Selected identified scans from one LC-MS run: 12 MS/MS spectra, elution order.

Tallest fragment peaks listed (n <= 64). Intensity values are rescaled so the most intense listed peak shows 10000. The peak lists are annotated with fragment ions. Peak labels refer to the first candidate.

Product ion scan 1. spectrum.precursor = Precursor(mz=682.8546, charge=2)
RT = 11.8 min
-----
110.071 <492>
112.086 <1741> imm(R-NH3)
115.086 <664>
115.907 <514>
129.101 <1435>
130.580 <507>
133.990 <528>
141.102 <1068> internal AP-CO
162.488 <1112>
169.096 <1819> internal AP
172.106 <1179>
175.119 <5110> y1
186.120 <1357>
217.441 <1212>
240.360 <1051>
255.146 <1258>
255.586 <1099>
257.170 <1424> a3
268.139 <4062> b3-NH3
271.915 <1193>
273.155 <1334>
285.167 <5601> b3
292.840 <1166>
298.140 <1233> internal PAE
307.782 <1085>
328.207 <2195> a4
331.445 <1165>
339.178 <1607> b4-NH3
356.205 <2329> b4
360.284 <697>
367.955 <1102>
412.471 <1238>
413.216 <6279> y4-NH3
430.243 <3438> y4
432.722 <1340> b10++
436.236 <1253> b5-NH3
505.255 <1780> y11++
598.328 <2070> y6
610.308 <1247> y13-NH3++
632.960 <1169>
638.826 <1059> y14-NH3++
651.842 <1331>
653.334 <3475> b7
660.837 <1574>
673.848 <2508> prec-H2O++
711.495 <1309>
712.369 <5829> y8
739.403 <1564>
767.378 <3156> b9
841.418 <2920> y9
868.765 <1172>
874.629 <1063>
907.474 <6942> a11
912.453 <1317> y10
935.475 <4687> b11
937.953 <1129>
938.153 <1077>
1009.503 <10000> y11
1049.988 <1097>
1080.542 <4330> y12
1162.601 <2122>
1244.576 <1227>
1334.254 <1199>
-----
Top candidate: AGRAPAEGGPAPGTR (0.99)
Molecular formula: C56H93N21O19; Backbone bonds with an ion: 9 of 14

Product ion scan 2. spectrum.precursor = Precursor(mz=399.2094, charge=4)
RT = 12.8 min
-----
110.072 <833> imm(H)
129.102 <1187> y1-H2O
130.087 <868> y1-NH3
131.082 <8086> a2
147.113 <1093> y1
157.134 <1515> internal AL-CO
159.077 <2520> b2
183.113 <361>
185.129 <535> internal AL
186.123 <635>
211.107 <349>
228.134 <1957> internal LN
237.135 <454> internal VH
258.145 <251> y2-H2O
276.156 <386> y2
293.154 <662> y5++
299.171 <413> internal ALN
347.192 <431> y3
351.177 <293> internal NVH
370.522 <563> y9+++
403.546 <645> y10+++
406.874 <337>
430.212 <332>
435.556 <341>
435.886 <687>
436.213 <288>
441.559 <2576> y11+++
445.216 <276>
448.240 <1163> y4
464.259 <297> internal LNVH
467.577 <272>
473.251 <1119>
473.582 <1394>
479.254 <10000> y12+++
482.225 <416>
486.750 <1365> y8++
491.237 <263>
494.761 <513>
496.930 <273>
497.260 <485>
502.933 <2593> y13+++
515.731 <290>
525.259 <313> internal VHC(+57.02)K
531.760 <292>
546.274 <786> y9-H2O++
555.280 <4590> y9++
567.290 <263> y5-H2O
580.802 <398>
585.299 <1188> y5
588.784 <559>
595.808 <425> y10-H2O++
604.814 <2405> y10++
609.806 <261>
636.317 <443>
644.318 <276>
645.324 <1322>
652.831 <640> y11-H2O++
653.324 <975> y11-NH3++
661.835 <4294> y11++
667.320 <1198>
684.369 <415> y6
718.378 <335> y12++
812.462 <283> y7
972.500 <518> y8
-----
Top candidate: SALNVHC(+57.02)KVHTAEK (0.99)
Molecular formula: C67H112N22O21S; Backbone bonds with an ion: 13 of 13

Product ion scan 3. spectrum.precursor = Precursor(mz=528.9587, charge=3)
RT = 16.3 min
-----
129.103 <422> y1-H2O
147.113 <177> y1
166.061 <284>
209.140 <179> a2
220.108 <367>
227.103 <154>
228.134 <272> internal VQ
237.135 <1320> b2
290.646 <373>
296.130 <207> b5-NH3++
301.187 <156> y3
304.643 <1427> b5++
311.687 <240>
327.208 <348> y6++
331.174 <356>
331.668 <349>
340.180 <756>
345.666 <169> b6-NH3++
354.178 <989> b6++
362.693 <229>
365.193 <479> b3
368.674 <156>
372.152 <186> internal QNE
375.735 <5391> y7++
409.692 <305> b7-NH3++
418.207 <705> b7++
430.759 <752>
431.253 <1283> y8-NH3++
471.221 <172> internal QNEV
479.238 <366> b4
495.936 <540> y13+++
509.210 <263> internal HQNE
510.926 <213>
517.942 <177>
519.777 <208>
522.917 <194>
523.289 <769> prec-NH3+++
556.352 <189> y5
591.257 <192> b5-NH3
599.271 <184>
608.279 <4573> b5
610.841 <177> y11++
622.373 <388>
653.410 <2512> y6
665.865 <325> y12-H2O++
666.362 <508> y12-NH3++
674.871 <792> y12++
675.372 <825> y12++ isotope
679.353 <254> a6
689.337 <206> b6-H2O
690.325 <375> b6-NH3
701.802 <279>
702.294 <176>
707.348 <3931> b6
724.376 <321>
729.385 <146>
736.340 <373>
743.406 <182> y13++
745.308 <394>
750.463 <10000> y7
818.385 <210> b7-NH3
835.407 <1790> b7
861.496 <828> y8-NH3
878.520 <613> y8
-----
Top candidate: VHQNEVQPPVRPGK (0.99)
Molecular formula: C69H113N23O20; Backbone bonds with an ion: 11 of 13

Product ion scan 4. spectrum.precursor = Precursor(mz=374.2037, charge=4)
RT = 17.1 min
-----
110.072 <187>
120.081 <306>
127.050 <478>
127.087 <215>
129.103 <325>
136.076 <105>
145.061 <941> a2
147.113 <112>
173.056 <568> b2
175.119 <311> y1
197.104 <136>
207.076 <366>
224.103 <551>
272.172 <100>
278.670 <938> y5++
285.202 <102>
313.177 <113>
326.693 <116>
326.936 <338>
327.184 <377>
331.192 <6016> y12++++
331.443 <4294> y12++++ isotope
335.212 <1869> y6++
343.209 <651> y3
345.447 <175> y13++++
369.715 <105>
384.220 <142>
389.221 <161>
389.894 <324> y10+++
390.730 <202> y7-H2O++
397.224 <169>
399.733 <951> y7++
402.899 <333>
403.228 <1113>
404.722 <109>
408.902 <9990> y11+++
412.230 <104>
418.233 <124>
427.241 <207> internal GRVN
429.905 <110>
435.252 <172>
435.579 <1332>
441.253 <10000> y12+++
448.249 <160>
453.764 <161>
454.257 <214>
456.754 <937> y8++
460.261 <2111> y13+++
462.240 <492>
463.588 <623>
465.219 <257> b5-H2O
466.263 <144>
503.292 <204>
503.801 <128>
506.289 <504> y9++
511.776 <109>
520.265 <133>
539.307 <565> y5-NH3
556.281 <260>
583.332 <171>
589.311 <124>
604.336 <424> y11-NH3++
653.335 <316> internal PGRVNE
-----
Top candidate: DGPGRVNELGRPAR (0.99)
Molecular formula: C61H104N24O20; Backbone bonds with an ion: 11 of 13

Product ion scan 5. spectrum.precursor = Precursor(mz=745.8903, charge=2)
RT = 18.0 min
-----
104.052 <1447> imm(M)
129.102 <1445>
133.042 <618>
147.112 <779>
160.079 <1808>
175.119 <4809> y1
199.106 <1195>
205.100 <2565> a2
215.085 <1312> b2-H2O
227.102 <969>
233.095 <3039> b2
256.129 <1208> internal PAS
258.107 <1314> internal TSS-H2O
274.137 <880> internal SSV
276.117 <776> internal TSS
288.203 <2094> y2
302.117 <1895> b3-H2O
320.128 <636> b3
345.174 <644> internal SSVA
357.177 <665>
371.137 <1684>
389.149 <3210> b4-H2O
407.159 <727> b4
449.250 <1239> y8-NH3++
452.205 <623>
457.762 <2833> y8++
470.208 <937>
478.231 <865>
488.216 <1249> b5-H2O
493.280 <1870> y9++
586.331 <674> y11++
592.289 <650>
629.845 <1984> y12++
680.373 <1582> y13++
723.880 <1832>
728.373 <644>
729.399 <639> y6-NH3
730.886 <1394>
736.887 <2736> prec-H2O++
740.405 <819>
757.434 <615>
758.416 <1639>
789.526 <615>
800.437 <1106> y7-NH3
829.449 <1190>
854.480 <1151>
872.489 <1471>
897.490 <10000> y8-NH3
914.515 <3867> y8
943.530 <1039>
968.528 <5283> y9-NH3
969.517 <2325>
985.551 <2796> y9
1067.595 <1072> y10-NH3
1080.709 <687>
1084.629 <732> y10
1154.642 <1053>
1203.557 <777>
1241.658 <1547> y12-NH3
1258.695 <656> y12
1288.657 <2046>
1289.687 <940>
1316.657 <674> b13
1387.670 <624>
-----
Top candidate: MTSSVAPASQRSIR (0.99)
Molecular formula: C60H107N21O21S; Backbone bonds with an ion: 8 of 13

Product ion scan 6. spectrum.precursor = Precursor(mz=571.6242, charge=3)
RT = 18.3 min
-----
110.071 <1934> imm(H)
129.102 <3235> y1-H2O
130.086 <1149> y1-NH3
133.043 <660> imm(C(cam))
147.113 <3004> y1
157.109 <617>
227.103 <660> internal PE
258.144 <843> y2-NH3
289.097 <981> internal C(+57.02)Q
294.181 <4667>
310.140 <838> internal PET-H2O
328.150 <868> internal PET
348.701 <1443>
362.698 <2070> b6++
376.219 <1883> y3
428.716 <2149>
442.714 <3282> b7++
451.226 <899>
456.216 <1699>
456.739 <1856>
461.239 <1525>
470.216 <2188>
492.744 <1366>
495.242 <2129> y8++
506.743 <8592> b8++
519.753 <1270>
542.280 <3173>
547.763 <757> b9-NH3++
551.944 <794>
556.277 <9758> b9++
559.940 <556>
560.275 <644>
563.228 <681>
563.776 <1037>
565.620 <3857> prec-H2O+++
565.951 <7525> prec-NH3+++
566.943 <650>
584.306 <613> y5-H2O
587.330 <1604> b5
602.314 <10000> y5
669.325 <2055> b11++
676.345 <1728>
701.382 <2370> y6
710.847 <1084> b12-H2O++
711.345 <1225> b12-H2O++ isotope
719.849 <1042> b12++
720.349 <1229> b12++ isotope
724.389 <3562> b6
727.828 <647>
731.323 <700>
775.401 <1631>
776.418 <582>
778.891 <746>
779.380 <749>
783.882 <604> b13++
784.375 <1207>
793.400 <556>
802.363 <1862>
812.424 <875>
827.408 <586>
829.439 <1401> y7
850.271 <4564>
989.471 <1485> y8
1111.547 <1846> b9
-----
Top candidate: RPVFSHC(+57.02)QVPETQK (0.99)
Molecular formula: C74H117N23O22S; Backbone bonds with an ion: 8 of 13

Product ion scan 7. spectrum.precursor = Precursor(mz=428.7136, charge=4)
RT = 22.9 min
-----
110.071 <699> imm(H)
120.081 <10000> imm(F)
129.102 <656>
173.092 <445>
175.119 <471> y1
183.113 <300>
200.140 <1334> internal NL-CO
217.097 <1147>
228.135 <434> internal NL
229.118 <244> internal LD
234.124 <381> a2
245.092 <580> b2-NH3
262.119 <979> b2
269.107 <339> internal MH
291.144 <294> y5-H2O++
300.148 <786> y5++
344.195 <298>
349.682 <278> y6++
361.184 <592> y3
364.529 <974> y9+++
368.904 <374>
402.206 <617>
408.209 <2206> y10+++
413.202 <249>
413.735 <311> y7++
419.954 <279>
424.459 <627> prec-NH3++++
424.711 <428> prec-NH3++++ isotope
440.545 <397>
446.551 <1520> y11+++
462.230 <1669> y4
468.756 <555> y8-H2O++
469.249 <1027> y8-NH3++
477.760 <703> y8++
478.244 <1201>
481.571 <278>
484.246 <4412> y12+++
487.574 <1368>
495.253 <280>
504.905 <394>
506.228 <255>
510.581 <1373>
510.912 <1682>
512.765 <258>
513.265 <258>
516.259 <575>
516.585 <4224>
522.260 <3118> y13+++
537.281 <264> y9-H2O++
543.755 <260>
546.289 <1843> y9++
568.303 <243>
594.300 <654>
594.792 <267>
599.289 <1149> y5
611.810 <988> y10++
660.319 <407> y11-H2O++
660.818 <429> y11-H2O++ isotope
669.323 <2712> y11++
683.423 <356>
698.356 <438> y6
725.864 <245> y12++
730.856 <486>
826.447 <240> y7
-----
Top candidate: FNLDMHQKVHTGER (0.99)
Molecular formula: C73H114N24O22S; Backbone bonds with an ion: 12 of 13

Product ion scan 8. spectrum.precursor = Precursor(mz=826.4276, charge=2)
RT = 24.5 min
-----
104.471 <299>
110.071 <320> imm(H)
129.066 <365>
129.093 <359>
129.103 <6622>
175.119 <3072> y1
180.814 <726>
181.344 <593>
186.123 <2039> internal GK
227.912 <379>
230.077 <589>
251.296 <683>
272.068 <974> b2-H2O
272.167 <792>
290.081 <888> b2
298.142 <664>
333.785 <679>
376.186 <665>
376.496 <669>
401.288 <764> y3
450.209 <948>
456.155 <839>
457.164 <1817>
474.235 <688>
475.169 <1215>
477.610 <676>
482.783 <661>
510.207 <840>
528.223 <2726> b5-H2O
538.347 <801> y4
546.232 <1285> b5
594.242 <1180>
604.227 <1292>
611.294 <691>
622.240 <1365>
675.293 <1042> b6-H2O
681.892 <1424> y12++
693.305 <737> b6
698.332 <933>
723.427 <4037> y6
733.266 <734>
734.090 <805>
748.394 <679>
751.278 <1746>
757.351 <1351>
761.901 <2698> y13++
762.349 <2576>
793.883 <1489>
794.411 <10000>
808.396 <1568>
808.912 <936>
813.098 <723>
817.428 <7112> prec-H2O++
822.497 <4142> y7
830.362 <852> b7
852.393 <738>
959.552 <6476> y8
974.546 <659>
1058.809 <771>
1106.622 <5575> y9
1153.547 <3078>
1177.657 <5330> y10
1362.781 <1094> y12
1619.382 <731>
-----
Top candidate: EC(+57.02)GKAFHVNAHLIR (0.99)
Molecular formula: C72H114N24O19S; Backbone bonds with an ion: 10 of 13

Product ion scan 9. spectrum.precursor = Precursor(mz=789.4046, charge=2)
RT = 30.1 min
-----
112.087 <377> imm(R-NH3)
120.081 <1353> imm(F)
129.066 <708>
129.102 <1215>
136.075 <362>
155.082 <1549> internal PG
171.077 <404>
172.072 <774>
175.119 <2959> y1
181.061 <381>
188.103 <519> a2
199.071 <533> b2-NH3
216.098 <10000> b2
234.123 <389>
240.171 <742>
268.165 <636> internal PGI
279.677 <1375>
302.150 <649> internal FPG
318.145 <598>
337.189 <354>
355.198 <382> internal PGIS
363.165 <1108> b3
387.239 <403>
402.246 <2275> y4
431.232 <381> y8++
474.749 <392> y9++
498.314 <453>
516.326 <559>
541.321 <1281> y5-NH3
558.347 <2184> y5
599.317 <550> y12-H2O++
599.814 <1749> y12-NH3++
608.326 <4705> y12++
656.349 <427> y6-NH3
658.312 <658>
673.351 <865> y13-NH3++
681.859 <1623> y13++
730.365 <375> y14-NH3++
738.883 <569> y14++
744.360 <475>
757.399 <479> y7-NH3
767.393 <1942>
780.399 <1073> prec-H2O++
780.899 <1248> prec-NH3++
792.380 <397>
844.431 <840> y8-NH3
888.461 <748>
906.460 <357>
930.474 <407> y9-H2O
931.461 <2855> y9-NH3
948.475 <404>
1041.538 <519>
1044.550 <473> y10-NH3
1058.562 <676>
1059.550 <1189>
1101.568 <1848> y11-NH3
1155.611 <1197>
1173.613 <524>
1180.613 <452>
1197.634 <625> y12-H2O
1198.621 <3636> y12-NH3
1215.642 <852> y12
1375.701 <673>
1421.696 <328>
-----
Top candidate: TNFPGISSTDRGGLR (0.99)
Molecular formula: C66H108N22O23; Backbone bonds with an ion: 8 of 14

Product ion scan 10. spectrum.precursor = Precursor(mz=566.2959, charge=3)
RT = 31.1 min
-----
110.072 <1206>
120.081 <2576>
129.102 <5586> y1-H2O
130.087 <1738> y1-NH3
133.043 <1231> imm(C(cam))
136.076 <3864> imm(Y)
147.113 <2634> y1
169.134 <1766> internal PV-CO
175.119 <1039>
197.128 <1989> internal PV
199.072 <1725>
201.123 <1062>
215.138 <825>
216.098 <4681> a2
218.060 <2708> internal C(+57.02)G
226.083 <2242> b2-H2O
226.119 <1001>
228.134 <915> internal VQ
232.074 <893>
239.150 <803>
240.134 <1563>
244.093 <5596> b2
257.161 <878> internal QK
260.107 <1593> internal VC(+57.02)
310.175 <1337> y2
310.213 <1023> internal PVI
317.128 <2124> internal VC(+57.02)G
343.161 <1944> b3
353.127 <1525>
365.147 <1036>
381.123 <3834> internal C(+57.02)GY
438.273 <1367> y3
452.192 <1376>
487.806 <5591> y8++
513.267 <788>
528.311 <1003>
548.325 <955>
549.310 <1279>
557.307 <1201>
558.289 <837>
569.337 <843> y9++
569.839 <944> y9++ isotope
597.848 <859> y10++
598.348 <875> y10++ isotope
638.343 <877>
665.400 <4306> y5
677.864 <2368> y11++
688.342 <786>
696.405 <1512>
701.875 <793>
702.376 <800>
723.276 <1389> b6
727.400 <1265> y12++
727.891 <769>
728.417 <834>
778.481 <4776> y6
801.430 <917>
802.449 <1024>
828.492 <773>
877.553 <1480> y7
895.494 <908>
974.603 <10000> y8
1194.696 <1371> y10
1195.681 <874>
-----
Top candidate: NEVC(+57.02)GYPVIVQKYK (0.99)
Molecular formula: C77H121N19O22S; Backbone bonds with an ion: 11 of 13
Likely co-fragmented peptide: RLPLTDAQLHEQFK (3+), giving y5 688.342, b6 696.405, y6 801.430, b8 895.494

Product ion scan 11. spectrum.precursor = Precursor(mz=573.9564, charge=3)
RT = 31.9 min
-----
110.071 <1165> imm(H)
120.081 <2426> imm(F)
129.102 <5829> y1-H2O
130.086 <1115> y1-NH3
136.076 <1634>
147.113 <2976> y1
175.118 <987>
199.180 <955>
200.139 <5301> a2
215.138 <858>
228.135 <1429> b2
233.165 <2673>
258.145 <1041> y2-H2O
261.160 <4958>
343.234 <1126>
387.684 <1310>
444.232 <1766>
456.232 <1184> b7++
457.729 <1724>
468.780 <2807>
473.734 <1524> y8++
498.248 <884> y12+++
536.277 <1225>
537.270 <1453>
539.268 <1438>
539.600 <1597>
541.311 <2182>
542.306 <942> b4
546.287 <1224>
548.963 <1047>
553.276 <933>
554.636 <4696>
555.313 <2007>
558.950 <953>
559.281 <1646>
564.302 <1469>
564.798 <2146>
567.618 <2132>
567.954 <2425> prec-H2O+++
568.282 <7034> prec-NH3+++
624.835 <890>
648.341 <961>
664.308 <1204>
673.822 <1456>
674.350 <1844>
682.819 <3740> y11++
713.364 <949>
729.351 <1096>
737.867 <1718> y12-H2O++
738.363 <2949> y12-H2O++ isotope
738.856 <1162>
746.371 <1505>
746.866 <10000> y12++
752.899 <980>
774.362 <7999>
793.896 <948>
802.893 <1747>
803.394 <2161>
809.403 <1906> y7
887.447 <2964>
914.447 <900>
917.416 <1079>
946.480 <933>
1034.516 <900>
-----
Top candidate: NIKWMTHGEFTVEK (0.99)
Molecular formula: C78H118N20O22S; Backbone bonds with an ion: 6 of 13

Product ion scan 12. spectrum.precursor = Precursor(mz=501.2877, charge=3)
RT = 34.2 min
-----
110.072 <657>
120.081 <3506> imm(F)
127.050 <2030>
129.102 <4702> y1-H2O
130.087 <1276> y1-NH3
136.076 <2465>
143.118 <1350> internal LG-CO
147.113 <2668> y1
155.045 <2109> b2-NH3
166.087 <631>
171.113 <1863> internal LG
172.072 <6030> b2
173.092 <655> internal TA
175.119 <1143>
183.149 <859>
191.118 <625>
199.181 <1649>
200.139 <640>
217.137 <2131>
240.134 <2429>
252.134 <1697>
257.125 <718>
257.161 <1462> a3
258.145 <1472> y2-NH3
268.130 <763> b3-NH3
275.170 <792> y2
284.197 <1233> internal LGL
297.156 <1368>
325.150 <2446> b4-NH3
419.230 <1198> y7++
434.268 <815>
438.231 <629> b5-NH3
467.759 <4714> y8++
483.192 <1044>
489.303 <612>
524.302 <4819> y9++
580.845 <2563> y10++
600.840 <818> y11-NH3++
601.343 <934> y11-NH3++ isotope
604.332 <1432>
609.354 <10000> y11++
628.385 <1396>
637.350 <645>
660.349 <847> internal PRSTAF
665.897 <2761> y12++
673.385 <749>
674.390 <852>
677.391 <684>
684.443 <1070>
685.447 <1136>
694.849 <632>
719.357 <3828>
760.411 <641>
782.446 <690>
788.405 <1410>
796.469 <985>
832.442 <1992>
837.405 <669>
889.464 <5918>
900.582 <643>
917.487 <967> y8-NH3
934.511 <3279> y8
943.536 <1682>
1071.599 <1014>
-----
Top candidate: GNLGLIPRSTAFQK (0.99)
Molecular formula: C67H112N20O19; Backbone bonds with an ion: 8 of 13

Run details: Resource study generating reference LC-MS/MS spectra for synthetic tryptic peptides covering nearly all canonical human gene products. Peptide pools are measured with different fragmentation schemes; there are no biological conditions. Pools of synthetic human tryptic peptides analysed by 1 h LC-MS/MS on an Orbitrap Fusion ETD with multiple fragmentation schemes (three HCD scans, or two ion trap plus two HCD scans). Sample conditions: run type: standard. Fragmented by HCD. These are synthetic peptides, not a digest.